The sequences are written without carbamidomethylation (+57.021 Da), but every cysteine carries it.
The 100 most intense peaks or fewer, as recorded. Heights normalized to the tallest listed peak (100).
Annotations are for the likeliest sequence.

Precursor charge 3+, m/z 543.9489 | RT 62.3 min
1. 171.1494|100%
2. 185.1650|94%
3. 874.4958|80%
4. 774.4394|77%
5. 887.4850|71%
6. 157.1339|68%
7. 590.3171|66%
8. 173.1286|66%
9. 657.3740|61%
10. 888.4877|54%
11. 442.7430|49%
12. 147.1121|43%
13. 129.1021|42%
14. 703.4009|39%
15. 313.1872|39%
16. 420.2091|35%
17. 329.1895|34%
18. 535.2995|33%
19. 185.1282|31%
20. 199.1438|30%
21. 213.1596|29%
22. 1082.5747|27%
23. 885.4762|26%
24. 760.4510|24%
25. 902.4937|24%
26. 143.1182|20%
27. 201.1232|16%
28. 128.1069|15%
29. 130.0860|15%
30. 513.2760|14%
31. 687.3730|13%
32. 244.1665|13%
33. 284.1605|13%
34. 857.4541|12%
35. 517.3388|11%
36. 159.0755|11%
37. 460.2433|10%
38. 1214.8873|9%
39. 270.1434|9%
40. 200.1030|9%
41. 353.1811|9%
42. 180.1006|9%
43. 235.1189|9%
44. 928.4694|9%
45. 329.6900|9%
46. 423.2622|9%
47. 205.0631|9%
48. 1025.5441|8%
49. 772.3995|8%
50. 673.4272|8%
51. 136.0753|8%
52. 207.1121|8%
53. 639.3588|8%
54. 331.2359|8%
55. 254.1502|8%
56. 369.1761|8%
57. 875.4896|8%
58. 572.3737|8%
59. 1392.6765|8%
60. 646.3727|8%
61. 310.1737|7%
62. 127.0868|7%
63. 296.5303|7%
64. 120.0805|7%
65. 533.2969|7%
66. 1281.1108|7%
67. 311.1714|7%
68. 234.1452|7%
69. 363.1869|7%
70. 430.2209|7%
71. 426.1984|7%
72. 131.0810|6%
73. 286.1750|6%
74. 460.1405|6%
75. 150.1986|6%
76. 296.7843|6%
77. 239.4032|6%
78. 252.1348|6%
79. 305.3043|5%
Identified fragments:
y1 +K: 147.1121
y2 +Y: 310.1737
y3 +L: 423.2622
y5 +PH: 657.3740
y5^2: 329.1895
y6 +D: 772.3995
y9 +PGV: 1025.5441
y9^2: 513.2760
y10 +G: 1082.5747
b2 +VT: 201.1232
y1-18: 129.1021
y1-17: 130.0860
b3-18: 270.1434
a2: 173.1286
Y immonium: 136.0753
y5^2 M+1: 329.6900
Likeliest peptide: VTSLM[Oxidation]GPGVDPHLYK, probability 0.99
Modified residues: oxidation on M5; Chemical formula: C73H116N18O22S; Calculated mass: 1628.8232 Da
Apparently also in the isolation window: VLNSTGALALK/2 at m/z 543.83, with b2 213.1596, y3 331.2359, y6 572.3737, y7 673.4272, y9 874.4958

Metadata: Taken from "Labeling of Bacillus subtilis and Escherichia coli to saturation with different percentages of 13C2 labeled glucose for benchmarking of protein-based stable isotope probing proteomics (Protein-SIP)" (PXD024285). Organisms in this study: Escherichia coli and Bacillus subtilis subsp. subtilis 6051-HGW. Benchmark for protein-based stable isotope probing: Escherichia coli and Bacillus subtilis pure cultures were grown to saturation labeling with glucose in which 0 to 10% was replaced by single-carbon labeled 13C2 glucose (eight levels, triplicate cultures). Proteomes were measured to test algorithms estimating 13C content of peptides. Conditions of this sample: strain: ATCC 6051; material: cells; medium: Bacillus minimal medium with glucose; treatment: glucose-2-13C labeling; dose: 0% 13C2 glucose (natural abundance). Proteolysis: trypsin. Recorded with HCD fragmentation (instrument: Q Exactive Plus).